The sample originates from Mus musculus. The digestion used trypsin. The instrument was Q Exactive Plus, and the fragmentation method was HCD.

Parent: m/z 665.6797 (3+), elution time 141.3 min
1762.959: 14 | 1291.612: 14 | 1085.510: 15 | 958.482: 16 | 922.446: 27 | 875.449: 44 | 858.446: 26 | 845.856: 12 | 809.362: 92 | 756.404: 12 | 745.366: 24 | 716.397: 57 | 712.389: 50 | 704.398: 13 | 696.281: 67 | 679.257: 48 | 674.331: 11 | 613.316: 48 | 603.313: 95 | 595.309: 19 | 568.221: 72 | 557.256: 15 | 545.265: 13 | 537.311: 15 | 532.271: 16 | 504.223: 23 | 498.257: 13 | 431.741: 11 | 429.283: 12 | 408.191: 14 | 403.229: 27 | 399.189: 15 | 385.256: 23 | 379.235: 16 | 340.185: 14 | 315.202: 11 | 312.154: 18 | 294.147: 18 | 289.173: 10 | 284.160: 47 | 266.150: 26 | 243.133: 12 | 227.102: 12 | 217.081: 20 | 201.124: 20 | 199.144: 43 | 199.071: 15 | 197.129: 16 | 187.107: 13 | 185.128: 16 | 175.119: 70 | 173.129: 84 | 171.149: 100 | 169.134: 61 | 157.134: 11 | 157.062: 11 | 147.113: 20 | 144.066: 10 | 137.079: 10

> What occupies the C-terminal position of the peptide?
K (lysine).

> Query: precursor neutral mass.
Result 1994.017 Da; calc: (m/z − 1.00728) × 3.

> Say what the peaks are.
y(1)	147.113
y(2)	294.147
y(3)	408.191
y(4)	568.221
y(5)	696.281
y(6)	809.362
y(7)	922.446
y(8)	1085.510
b(2)	199.144
y(4)-CH4SO	504.223
y(5)-NH3	679.257
y(6)-CH4SO	745.366
y(7)-CH4SO	858.446
a(2)	171.149
int(PVS-H2O)	266.150
int(PVS)	284.160
int(PVSLSE)	613.316

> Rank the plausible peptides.
VVPVSLSEVYLLQC(cam)NM(ox)K 99%

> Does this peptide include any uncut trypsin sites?
None.

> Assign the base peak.
That's a(2) at m/z 171.149, in other words the first 2 residues (VV), charge 1+, minus CO.

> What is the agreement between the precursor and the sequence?
Expected m/z 665.6812; deviation -2.2 ppm.

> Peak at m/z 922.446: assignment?
The peak at m/z 922.446 belongs to y(7), i.e. the last 7 residues (LLQCNMK), charge 1+.